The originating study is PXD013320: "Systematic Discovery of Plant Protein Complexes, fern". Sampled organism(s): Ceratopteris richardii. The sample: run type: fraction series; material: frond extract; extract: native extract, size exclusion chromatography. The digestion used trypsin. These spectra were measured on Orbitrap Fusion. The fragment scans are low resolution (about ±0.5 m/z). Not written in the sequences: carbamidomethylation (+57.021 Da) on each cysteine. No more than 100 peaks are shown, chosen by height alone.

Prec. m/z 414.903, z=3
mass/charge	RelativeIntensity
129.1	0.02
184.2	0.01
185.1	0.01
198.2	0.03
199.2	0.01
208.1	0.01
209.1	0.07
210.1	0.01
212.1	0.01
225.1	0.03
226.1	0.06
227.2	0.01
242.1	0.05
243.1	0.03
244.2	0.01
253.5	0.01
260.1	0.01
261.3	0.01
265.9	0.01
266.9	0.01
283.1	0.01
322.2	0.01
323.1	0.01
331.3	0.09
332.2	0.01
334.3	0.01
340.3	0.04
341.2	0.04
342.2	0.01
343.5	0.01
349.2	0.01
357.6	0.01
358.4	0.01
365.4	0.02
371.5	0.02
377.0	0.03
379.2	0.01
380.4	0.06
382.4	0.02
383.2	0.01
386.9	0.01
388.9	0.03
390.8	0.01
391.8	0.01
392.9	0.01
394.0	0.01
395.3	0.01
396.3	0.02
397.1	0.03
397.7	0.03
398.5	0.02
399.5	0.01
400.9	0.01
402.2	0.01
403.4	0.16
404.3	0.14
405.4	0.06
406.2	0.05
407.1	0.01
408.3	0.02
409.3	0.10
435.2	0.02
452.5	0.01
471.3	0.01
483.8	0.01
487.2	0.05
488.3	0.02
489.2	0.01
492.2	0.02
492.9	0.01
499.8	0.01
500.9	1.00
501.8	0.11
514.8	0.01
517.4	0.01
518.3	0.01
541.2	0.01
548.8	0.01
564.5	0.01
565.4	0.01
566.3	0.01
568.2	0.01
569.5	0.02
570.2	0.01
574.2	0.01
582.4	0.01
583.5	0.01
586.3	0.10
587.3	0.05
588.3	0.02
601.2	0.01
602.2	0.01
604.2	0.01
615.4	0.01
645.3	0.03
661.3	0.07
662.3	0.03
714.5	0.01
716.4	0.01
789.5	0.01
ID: NKPNKPEIFR, 0.99
Modifications: none; Formula: C56H91N17O15; Calculated mass: 1241.6881 Da; Share of listed intensity explained: 39%; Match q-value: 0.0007; Neutral mass: 1241.687 Da
Matched peaks:
225.1  b2-H2O
226.1  b2-NH3
331.3  y5++ or b6-H2O++
409.3  parent-H2O+++
500.9  y8++